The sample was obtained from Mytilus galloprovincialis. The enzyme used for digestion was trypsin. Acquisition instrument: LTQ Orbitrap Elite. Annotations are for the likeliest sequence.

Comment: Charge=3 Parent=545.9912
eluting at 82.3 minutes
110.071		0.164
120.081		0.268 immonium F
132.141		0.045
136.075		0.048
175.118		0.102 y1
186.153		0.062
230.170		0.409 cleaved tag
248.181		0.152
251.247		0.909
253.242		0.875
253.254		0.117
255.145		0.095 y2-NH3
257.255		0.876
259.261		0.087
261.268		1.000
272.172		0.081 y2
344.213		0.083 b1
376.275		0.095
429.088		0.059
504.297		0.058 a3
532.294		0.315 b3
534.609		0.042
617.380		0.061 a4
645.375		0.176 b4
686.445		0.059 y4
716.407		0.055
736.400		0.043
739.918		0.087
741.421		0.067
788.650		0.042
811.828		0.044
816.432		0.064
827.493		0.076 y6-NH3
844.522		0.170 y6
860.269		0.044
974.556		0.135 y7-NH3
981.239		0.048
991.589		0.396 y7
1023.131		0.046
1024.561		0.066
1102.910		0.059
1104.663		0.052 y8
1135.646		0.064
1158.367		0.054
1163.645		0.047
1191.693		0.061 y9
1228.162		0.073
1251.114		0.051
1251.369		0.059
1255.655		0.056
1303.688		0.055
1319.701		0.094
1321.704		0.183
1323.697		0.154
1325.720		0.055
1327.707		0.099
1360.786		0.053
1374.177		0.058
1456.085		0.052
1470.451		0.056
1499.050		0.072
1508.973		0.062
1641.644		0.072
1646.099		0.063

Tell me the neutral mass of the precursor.
Result 1634.952 Da; calc: (m/z − 1.00728) × 3.

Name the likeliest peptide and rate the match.
(tmt)-NTSIFGTGK(tmt)PR, 0.99

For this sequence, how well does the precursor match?
Using the theoretical m/z of 545.9909, one obtains an error of +0.5 ppm.

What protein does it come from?
Eukaryotic translation initiation factor 4H (MGAL_10B006595, A0A8B6C3A0), residues 270 to 280.

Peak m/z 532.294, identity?
m/z 532.294 is assigned as b3, that is, the first 3 residues (NTS), charge 1+.